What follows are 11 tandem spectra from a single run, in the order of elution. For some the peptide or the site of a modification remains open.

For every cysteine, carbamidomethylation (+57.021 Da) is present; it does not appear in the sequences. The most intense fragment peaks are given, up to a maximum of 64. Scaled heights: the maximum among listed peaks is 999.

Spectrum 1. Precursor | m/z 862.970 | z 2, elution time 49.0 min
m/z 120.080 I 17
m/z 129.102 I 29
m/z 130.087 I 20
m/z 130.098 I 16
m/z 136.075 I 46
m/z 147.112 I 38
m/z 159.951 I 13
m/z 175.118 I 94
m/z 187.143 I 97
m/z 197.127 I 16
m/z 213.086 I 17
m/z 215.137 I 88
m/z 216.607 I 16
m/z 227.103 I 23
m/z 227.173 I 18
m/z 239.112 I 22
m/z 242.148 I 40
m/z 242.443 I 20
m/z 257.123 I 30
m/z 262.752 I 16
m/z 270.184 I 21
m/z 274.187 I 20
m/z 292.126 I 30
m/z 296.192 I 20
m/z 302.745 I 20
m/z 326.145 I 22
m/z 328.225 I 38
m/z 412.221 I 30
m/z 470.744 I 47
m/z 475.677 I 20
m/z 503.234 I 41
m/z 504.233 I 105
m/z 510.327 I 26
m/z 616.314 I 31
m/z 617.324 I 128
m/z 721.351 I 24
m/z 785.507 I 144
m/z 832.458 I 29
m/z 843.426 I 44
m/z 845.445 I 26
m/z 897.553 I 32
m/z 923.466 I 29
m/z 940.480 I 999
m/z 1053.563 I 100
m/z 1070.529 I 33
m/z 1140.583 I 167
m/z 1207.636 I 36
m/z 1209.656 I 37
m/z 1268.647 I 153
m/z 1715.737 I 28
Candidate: TLLQQSLPPESQQVR at M+1
Estimated confidence: strong
Share of listed intensity explained: 63%
Protein: ADP-ribosylation factor-binding protein GGA1 (GGA1, Q9UJY5)
Neutral mass: 1723.925 Da (M+1 peak)
Fragment annotation: 175.118: y1 | 187.143: a2 | 197.127: b2-H2O | 215.137: b2 | 227.103: int. PE | 227.173: int. LL | 242.148: int. LQ | 257.123: int. QQ | 274.187: y2 | 328.225: b3 | 470.744: y8++ | 843.426: y7 | 923.466: y8-NH3 | 940.480: y8 | 1053.563: y9 | 1140.583: y10 | 1268.647: y11

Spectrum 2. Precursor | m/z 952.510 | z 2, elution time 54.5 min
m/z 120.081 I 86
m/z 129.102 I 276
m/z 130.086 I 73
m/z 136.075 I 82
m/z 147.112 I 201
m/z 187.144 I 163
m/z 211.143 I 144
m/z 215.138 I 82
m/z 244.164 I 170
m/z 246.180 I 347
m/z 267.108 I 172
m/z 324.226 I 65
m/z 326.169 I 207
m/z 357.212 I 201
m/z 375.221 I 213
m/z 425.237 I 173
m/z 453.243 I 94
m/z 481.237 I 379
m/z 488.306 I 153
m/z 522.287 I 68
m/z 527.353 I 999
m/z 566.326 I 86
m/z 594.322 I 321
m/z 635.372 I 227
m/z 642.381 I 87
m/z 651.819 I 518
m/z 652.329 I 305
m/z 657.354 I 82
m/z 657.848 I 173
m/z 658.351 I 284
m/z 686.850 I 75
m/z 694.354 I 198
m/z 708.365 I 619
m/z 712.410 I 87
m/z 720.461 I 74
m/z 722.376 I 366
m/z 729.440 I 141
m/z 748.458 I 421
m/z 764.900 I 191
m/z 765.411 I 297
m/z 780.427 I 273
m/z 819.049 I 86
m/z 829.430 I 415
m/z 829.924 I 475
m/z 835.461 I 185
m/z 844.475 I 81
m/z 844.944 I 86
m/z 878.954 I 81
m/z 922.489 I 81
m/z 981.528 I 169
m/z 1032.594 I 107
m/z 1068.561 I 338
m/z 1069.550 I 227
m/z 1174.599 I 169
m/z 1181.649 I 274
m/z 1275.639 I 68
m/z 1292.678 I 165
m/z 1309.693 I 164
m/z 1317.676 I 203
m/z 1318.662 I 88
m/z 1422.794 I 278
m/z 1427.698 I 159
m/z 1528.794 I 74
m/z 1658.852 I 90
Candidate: TLEHLQLSHDQLLEVK at M+1
Estimated confidence: strong
Share of listed intensity explained: 62%
Protein: Hexokinase-2 (HK2, P52789)
Neutral mass: 1903.005 Da (M+1 peak)
Fragment annotation: 129.102: y1-H2O | 130.086: y1-NH3 | 147.112: y1 | 187.144: a2 | 215.138: b2 | 246.180: y2 | 267.108: int. EH | 326.169: b3-H2O | 357.212: y3-H2O | 375.221: y3 | 453.243: b8-NH3++ | 481.237: b4 | 488.306: y4 | 566.326: a5 | 594.322: b5 | 651.819: b11++ | 708.365: b12++ | 712.410: y6-NH3 | 722.376: b6 | 729.440: y6 | 764.900: b13++ | 780.427: y13++ | 829.430: b14++ | 829.924: b14++ M+1 | 835.461: b7 | 844.475: y7 | 844.944: y14++ | 878.954: b15++ | 922.489: b8 | 981.528: y8 | 1068.561: y9 | 1174.599: b10 | 1181.649: y10 | 1292.678: y11-NH3 | 1309.693: y11 | 1422.794: y12 | 1528.794: b13

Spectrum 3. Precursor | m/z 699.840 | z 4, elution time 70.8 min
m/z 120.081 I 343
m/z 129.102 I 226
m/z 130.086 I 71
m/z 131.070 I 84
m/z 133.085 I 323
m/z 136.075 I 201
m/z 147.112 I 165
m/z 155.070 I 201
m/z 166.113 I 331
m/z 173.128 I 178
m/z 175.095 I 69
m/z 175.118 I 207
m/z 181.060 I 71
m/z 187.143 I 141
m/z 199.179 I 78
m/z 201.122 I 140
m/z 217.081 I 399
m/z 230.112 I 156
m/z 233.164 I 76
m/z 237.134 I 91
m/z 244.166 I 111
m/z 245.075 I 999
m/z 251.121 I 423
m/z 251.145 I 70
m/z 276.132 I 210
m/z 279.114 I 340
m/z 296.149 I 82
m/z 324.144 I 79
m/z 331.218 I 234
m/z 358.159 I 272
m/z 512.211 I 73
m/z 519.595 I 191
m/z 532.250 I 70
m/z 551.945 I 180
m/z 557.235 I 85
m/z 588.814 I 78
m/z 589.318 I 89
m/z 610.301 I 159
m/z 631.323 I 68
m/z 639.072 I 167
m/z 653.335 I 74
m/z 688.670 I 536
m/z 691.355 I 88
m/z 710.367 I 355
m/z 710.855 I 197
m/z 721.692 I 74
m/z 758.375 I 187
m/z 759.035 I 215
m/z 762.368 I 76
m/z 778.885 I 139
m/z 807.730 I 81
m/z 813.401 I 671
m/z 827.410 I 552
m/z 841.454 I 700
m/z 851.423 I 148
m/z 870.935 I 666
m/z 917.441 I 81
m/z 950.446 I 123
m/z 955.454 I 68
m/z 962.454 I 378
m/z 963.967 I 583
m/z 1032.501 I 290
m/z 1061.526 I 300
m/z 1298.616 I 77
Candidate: DEIFQVHWSPHNETILASSGTDRR at M+1
Estimated confidence: strong
Share of listed intensity explained: 57%
Protein: Histone-binding protein RBBP7 (RBBP7, Q16576)
Neutral mass: 2795.331 Da (M+1 peak)
Fragment annotation: 120.081: immonium F | 166.113: y2++ | 175.118: y1 | 217.081: a2 | 237.134: int. VH | 245.075: b2 | 276.132: int. FQ | 296.149: int. HW-CO | 324.144: int. HW | 331.218: y2 | 358.159: b3 | 519.595: y14+++ | 551.945: y15+++ | 588.814: y11++ | 589.318: y11++ M+1 | 610.301: y21++++ | 653.335: y12++ | 688.670: y18+++ | 691.355: y6 | 710.367: y13++ | 721.692: y19+++ | 778.885: y14++ | 813.401: y21+++ | 827.410: y15++ | 870.935: y16++ | 917.441: b15++ | 955.454: y17-NH3++ | 963.967: y17++ | 1032.501: y18++

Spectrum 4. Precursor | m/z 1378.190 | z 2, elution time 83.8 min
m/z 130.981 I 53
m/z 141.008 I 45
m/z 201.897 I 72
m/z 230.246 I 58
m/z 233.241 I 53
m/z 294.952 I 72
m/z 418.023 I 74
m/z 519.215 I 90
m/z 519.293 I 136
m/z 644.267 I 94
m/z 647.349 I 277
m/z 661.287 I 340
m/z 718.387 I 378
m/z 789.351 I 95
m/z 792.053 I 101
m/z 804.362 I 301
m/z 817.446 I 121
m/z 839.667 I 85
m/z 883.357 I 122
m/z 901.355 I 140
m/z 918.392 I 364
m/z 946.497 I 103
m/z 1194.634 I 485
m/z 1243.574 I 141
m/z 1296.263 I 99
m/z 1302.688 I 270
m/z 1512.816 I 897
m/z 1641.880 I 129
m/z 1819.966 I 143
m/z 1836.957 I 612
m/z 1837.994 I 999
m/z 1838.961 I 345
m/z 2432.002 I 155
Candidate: NPSTNFQEPVQ(+0.98)PLTQQQVAQMQLK
Estimated confidence: strong
Share of listed intensity explained: 62%
Protein: Spermidine synthase (SRM, P19623)
Neutral mass: 2754.365 Da
Fragment annotation: 519.215: int. NFQE | 519.293: y4 | 644.267: b6-NH3 | 647.349: y5 | 661.287: b6 | 718.387: y6 | 789.351: b7 | 817.446: y7 | 901.355: b8-NH3 | 918.392: b8 | 1243.574: b11 | 1302.688: y11 | 1512.816: y13 | 1641.880: y14 | 1819.966: y16-H2O | 1837.994: y16

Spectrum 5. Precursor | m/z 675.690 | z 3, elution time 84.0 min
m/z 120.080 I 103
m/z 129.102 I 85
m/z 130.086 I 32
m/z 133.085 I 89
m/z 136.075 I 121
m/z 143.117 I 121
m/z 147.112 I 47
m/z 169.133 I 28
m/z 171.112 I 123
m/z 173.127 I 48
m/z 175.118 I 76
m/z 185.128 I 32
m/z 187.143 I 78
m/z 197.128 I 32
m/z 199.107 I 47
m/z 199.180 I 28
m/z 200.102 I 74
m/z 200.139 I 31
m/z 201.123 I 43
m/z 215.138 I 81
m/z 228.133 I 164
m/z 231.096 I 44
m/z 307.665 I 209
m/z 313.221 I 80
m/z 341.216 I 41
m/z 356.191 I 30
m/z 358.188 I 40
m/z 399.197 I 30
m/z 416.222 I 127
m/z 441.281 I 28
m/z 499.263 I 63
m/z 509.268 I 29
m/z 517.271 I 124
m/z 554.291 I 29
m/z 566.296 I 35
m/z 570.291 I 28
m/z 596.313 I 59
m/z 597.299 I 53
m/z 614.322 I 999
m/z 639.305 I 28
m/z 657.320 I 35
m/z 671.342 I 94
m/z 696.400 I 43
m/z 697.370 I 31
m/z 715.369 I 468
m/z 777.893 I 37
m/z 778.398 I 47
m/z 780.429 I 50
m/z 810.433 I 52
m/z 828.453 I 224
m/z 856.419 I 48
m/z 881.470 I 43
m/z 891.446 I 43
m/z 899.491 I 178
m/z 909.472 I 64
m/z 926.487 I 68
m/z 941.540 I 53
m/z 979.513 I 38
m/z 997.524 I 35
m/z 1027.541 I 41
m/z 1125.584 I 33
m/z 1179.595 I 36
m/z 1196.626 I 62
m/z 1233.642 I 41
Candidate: GLGLGANLTEAQALTPTGPSR at M+1
Estimated confidence: strong
Share of listed intensity explained: 76%
Protein: G-patch domain and KOW motifs-containing protein (GPKOW, Q92917)
Neutral mass: 2024.048 Da (M+1 peak)
Fragment annotation: 143.117: a2 | 171.112: b2 | 175.118: y1 | 185.128: int. AL | 187.143: int. LT-CO | 197.128: int. LT-H2O | 199.107: int. TP | 200.102: y4-NH3++ | 200.139: a3 | 215.138: int. LT | 228.133: b3 | 231.096: int. TE | 307.665: y6++ | 313.221: a4 | 341.216: b4 | 356.191: int. LGAN | 358.188: y7++ | 399.197: y4-NH3 | 416.222: y4 | 499.263: y5-H2O | 517.271: y5 | 566.296: b7-NH3 | 596.313: y6-H2O | 597.299: y6-NH3 | 614.322: y6 | 696.400: b8 | 715.369: y7 | 778.398: y15++ | 828.453: y8 | 881.470: y9-H2O | 899.491: y9 | 926.487: b10 | 979.513: b11-H2O | 997.524: b11 | 1027.541: y10 | 1125.584: b12 | 1179.595: b13-NH3 | 1196.626: b13

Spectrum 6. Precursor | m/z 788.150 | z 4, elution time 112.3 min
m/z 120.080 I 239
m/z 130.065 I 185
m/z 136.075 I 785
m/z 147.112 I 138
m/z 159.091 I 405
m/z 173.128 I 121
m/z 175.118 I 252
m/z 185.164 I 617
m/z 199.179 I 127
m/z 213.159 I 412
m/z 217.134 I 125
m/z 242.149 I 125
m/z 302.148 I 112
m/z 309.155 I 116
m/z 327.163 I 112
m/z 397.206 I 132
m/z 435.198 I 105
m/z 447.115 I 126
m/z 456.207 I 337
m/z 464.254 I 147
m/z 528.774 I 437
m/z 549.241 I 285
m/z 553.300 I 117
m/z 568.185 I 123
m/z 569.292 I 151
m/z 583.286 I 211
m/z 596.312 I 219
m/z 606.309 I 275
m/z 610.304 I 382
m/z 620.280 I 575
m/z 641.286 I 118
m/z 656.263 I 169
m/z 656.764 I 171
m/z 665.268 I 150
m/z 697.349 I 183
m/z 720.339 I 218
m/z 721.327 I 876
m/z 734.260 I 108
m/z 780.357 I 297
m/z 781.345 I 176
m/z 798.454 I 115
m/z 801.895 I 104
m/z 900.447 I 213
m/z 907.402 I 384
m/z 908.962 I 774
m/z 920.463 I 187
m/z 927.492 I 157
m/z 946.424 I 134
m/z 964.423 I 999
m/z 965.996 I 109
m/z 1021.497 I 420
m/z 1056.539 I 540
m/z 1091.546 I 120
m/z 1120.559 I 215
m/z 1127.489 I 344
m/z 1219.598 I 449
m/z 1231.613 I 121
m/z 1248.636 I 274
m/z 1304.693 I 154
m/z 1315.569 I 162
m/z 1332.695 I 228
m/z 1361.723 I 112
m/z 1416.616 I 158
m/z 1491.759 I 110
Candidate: LQGRPFVEEYIPTQEIQVTSIHWSYK at M+1
Estimated confidence: weak
Competing matches: LQGRPFVEEYIPTQ(+0.98)EIQVTSIHWSYK - very weak
Protein: Rab-like protein 6 (RABL6, Q3YEC7)
Neutral mass: 3148.571 Da (M+1 peak)
Fragment annotation under the best match: 120.080: immonium F | 136.075: immonium Y | 147.112: y1 | 159.091: immonium W | 242.149: b2 | 309.155: int. PTQ-H2O | 327.163: int. PTQ | 397.206: y3 | 456.207: int. PTQE | 464.254: b8++ | 528.774: b9++ | 569.292: int. PTQEI | 583.286: y4 | 606.309: y15+++ | 610.304: b10++ | 697.349: int. PTQEIQ | 720.339: y5 | 798.454: b7 | 900.447: y15-NH3++ | 908.962: y15++ | 920.463: y7 | 927.492: b8 | 1021.497: y8 | 1056.539: b9 | 1120.559: y9 | 1219.598: b10 | 1231.613: y10-NH3 | 1248.636: y10 | 1304.693: a11 | 1332.695: b11 | 1361.723: y11

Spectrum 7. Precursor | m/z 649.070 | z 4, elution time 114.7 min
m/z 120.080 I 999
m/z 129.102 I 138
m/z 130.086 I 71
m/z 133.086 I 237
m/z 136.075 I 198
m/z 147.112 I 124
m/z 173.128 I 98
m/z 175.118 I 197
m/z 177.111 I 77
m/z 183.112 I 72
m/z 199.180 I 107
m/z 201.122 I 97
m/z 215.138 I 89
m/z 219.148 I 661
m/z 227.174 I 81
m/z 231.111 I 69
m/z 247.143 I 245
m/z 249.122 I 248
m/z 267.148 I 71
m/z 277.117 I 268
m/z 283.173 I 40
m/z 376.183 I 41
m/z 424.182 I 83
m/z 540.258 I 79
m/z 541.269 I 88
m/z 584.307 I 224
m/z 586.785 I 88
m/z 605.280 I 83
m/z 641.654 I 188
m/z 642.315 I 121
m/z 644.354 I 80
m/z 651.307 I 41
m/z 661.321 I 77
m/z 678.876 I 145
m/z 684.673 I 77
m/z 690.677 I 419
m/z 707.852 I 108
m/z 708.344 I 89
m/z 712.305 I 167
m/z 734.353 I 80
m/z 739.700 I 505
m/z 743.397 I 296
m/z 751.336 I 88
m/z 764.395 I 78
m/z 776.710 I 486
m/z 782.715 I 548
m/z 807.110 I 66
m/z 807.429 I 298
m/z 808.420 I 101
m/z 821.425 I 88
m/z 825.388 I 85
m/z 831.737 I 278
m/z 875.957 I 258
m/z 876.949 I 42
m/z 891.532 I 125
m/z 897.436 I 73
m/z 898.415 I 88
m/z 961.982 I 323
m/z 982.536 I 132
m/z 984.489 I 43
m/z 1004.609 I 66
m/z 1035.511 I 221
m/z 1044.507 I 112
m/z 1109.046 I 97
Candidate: VFEFFGDHQEAFRPGAIVSPWR at M+1
Estimated confidence: strong
Share of listed intensity explained: 62%
Protein: Natural cytotoxicity triggering receptor 3 ligand 1 (NCR3LG1, Q68D85)
Neutral mass: 2592.251 Da (M+1 peak)
Fragment annotation: 120.080: immonium F | 175.118: y1 | 219.148: a2 | 247.143: b2 | 249.122: int. FE-CO | 277.117: int. FE | 376.183: b3 | 424.182: int. FEF | 584.307: y15+++ | 641.654: y17+++ | 644.354: y5 | 678.876: y12++ | 690.677: y18+++ | 739.700: y19+++ | 743.397: y13++ | 782.715: y20+++ | 807.429: y14++ | 831.737: y21+++ | 875.957: y15++ | 961.982: y17++ | 982.536: y9 | 1035.511: y18++ | 1109.046: y19++

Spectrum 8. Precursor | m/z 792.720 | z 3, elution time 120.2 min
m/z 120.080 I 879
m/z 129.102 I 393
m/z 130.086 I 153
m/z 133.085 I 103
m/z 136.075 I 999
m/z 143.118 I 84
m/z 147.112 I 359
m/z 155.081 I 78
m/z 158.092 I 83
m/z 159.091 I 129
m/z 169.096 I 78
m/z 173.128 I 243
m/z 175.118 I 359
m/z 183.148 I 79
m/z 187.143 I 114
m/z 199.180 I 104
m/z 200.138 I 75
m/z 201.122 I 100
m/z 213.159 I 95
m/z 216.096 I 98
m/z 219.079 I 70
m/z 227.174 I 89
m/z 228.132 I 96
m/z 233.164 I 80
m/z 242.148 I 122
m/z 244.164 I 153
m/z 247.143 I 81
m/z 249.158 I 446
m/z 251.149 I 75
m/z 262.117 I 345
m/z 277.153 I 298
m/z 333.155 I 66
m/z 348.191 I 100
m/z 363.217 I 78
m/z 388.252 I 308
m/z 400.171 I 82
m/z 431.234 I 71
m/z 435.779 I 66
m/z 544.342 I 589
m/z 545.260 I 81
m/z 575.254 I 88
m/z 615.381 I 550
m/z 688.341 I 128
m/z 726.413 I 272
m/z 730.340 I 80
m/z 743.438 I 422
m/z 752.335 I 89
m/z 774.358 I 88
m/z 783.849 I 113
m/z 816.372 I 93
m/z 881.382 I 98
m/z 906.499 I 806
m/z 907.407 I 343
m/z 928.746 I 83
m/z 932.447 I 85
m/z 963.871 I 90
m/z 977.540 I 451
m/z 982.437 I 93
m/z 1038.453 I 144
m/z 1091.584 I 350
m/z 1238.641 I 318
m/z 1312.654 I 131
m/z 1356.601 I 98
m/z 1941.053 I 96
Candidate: IYASQTDQMVFNAYQAGVGALK at M+1
Estimated confidence: strong
Share of listed intensity explained: 70%
Protein: Charged multivesicular body protein 7 (CHMP7, Q8WUX9)
Neutral mass: 2375.138 Da (M+1 peak)
Fragment annotation: 120.080: immonium F | 129.102: y1-H2O | 130.086: y1-NH3 | 136.075: immonium Y | 147.112: y1 | 216.096: int. SQ | 228.132: int. AGV | 242.148: int. GAL | 244.164: y5++ | 247.143: int. VF | 249.158: a2 | 262.117: int. FN | 277.153: b2 | 333.155: int. FNA | 348.191: b3 | 388.252: y4 | 544.342: y6 | 615.381: y7 | 726.413: y8-NH3 | 743.438: y8 | 906.499: y9 | 907.407: b8 | 977.540: y10 | 1038.453: b9 | 1091.584: y11 | 1238.641: y12

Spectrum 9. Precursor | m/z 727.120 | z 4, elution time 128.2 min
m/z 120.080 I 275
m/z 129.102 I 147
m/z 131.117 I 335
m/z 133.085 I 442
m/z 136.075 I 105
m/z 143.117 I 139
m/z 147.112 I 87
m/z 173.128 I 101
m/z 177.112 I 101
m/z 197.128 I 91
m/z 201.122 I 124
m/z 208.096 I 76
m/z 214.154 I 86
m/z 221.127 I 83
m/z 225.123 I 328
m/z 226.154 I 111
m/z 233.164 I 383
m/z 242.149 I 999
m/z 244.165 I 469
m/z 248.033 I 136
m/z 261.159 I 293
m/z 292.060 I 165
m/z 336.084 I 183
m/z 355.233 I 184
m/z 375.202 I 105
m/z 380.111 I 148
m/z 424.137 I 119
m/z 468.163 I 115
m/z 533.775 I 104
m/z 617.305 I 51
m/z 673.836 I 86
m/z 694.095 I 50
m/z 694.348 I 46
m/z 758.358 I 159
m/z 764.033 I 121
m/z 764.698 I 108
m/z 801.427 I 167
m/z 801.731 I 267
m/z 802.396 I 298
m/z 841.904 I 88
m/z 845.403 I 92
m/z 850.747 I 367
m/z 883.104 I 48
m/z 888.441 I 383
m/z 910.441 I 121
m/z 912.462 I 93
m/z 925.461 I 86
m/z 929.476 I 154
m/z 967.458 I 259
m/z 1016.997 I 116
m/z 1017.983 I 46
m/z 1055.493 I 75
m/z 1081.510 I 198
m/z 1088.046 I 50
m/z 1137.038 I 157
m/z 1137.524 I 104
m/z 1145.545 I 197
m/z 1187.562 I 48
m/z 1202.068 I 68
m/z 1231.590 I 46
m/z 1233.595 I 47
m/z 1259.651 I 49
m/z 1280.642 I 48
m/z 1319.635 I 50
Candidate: LQLFIQEVNHAVEETSHQALQNMPK at M+1
Estimated confidence: strong
Share of listed intensity explained: 61%
Protein: Conserved oligomeric Golgi complex subunit 7 (COG7, P83436)
Neutral mass: 2904.451 Da (M+1 peak)
Fragment annotation: 120.080: immonium F | 129.102: y1-H2O | 147.112: y1 | 214.154: a2 | 225.123: b2-NH3 | 226.154: y2-H2O | 233.164: int. LF-CO | 242.149: b2 | 244.165: y2 | 261.159: int. LF | 355.233: b3 | 375.202: y3 | 533.775: y9++ | 617.305: y5 | 764.033: y20+++ | 801.427: y7 | 801.731: y21+++ | 841.904: y15++ | 850.747: y22+++ | 888.441: y23+++ | 910.441: y16++ | 912.462: y8-NH3 | 929.476: y8 | 967.458: y17++ | 1016.997: y18++ | 1081.510: y19++ | 1088.046: b19++ | 1137.038: y20-NH3++ | 1145.545: y20++

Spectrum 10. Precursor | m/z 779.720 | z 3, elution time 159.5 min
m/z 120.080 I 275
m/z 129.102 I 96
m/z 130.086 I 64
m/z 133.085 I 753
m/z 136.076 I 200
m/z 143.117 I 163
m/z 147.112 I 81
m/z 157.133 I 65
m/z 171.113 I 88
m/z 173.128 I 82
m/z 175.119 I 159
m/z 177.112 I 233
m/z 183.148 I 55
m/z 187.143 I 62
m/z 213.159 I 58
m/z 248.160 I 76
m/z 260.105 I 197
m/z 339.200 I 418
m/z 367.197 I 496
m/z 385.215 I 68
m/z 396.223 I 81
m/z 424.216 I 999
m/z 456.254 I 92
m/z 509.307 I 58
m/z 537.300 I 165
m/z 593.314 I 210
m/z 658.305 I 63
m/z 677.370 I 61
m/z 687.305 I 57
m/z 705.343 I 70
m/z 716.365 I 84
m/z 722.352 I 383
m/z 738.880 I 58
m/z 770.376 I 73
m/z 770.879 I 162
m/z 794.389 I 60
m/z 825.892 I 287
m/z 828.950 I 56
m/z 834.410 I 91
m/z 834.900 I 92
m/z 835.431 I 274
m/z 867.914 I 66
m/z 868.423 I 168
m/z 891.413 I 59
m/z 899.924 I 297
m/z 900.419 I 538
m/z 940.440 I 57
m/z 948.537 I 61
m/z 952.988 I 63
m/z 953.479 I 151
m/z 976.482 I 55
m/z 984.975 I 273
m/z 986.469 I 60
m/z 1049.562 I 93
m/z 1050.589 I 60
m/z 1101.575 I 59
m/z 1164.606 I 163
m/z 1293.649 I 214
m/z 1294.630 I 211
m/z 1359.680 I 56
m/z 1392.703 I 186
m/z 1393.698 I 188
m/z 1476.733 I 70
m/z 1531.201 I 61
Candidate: Q(+0.98)AALGIMQMVEDTLIEHAHTK
Estimated confidence: moderate
Competing matches: QAALGIMQ(+0.98)MVEDTLIEHAHTK - very weak
Protein: Insulin-degrading enzyme (IDE, P14735)
Neutral mass: 2336.138 Da
Fragment annotation under the best match: 129.102: y1-H2O | 130.086: y1-NH3 | 147.112: y1 | 248.160: y2 | 367.197: b4-H2O | 385.215: b4 | 424.216: b5-H2O | 456.254: y4 | 537.300: b6-H2O | 593.314: y5 | 705.343: y6-NH3 | 722.352: y6 | 835.431: y7 | 948.537: y8 | 1049.562: y9 | 1164.606: y10 | 1293.649: y11 | 1392.703: y12 | 1393.698: y12 M+1

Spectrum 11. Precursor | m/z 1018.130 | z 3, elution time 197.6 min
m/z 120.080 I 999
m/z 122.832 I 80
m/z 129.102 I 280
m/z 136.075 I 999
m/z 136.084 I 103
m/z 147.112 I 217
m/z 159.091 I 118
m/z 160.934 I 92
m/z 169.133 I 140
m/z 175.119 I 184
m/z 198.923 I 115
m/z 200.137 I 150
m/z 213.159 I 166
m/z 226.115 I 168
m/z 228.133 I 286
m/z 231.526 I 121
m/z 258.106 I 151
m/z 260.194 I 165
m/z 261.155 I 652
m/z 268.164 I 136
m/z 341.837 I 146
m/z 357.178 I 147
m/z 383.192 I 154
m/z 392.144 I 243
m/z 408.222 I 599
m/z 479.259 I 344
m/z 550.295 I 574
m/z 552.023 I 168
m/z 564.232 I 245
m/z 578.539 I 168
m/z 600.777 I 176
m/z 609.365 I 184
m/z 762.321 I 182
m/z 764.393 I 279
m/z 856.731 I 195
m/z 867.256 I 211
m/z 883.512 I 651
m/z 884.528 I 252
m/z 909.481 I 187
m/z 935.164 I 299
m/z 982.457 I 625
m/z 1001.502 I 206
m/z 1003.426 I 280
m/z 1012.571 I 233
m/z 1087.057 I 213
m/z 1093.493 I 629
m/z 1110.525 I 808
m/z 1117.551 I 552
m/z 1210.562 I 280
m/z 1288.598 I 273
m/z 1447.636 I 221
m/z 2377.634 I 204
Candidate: VGTDMLEEQITAFEDYVQSMDVAAFNK at M+1
Estimated confidence: strong
Share of listed intensity explained: 56%
Protein: Elongation factor 1-beta (EEF1B2, P24534)
Neutral mass: 3051.368 Da (M+1 peak)
Fragment annotation: 120.080: immonium F | 129.102: a2 | 136.075: immonium Y | 147.112: y1 | 200.137: int. VQ-CO | 228.133: int. VQ | 258.106: int. EQ | 261.155: y2 | 357.178: int. DVAA | 392.144: int. FED | 408.222: y3 | 479.259: y4 | 550.295: y5 | 764.393: y7 | 982.457: y9 | 1003.426: b9 | 1093.493: y10-NH3 | 1110.525: y10 | 1288.598: b12

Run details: The biological material was derived from Homo sapiens. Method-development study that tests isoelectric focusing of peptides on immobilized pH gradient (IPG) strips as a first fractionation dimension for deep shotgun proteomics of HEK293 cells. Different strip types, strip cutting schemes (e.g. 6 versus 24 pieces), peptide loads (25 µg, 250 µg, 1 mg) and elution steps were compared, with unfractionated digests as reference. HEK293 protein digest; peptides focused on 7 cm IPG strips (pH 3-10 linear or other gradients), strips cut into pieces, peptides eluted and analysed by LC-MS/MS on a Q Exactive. The peptides come from proteins digested with trypsin. These are HCD spectra.